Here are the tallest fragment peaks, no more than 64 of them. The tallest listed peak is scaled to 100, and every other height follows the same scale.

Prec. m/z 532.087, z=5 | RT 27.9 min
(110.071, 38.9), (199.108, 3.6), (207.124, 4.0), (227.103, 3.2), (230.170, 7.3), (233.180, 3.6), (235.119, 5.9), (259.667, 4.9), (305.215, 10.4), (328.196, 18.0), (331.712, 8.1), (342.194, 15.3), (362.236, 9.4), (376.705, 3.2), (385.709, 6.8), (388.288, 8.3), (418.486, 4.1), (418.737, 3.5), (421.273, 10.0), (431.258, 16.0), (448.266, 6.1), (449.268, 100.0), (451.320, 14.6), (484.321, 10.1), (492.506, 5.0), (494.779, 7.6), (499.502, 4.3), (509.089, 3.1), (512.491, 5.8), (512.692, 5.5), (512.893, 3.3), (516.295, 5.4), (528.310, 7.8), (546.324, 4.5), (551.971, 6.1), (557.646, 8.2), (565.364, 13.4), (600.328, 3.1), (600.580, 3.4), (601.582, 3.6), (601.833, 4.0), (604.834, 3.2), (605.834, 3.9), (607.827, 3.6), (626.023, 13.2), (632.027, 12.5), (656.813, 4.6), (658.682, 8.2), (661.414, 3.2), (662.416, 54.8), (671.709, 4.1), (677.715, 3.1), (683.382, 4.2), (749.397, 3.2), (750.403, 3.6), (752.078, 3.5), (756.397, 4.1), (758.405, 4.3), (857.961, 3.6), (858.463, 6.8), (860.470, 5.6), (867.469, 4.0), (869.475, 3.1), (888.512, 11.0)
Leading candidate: (+304.21)-GSPHSEGGK(+304.21)RS(+79.97)PEPNK(+304.21) (prob. 80%); else (+304.21)-GSPHS(+79.97)EGGK(+304.21)RSPEPNK(+304.21) (prob. 15%)
Localization is not certain.
Protein: Nuclear receptor corepressor 2 (NCOR2, Q9Y618)
Location: 2193-2208
Taxon: Homo sapiens
Precursor neutral mass: 2655.399 Da
Fragment assignments (first sequence):
449.268 b2
662.416 y3
110.071 imm. H
431.258 b2-H2O
342.194 b4 2+
451.320 y1
565.364 y2
888.512 y5
305.215 tag ion
421.273 a2
362.236 b1
658.682 y12 3+
331.712 y3 2+
528.310 b3-H2O
385.709 b5 2+
235.119 internal-PH
512.491 parent-H3PO4 5+
512.692 parent-H3PO4 5+ 13C
546.324 b3
683.382 b4
207.124 internal-PH-CO
199.108 internal-PE-CO
512.893 parent-H3PO4 5+ 13C2
376.705 b5-H2O 2+
227.103 internal-PE

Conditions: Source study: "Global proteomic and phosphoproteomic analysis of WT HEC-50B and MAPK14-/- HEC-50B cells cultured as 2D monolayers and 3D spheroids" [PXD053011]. The sample originates from Homo sapiens. Sample details: strain: HEC-50B; material: cells; time: 12 days culture; extract: phosphopeptides (Fe-NTA enrichment); mixed conditions: wild type and MAPK14 knockout, 2D monolayer and 3D spheroid; fraction: 3. Digestion was done with trypsin. Spectra were recorded on Orbitrap Exploris 480 using HCD fragmentation.